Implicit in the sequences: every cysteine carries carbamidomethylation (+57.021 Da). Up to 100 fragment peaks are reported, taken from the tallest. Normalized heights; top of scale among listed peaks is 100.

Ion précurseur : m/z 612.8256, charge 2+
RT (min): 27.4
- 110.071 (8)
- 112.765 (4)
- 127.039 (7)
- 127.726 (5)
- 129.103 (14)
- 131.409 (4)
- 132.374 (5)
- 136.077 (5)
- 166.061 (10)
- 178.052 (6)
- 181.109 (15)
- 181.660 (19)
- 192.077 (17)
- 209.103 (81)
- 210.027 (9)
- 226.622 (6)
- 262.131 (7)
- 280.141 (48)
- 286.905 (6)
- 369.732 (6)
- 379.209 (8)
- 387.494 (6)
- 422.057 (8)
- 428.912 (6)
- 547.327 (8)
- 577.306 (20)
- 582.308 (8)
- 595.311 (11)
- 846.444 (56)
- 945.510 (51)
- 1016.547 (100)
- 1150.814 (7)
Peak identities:
m/z 110.071: immonium H
m/z 181.109: a2
m/z 209.103: b2
m/z 262.131: b3-H2O
m/z 280.141: b3
m/z 379.209: b4
m/z 577.306: y11++
m/z 846.444: y8
m/z 945.510: y9
m/z 1016.547: y10
Proposed peptides:
* AHAVGNQTTIGR (confidence 0.90)
Modifications: none | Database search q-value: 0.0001 | Protein's organism: Mycobacterium tuberculosis | Neutral mass: 1223.637 Da | Order not fixed by the main ion series: G5-R12

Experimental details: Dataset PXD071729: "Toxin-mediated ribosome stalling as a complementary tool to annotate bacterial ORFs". Sample organism: Mycobacterium tuberculosis H37Rv. Proteins were subjected to digestion with trypsin. Instrument of acquisition: Orbitrap Eclipse.